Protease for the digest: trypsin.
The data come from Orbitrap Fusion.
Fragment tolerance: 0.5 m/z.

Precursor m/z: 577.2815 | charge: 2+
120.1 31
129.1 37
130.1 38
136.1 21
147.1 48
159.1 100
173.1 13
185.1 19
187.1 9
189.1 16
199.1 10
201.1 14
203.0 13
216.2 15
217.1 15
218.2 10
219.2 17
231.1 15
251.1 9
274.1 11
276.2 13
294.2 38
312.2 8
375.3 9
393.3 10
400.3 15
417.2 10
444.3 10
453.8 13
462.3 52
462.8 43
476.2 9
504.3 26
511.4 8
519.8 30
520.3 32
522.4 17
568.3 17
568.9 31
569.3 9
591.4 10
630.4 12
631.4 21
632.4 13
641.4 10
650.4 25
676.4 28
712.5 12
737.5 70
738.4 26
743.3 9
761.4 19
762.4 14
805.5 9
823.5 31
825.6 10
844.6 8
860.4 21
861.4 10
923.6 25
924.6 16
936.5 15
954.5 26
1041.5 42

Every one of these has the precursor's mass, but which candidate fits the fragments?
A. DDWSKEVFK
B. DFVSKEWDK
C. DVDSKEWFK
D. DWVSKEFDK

The peptide is DDWSKEVFK (A). The b and y ion matches total 15 for A, 3 for B, 7 for C and 3 for D.

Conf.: 99%
Interpreted peaks:
* 120.1 = imm F
* 129.1 = y1-H2O
* 130.1 = y1-NH3
* 147.1 = y1
* 159.1 = imm W
* 203.0 = a2
* 231.1 = b2
* 276.2 = y2-H2O
* 294.2 = y2
* 375.3 = y3-H2O
* 393.3 = y3
* 417.2 = b3
* 462.3 = y7^2
* 476.2 = a4
* 504.3 = b4 or y4-H2O
* 519.8 = y8^2
* 522.4 = y4
* 568.3 = precursor-H2O^2
* 650.4 = y5
* 737.5 = y6
* 738.4 = y6 M+1
* 743.3 = b6-H2O
* 761.4 = b6
* 860.4 = b7
* 861.4 = b7 M+1
* 923.6 = y7
* 924.6 = y7 M+1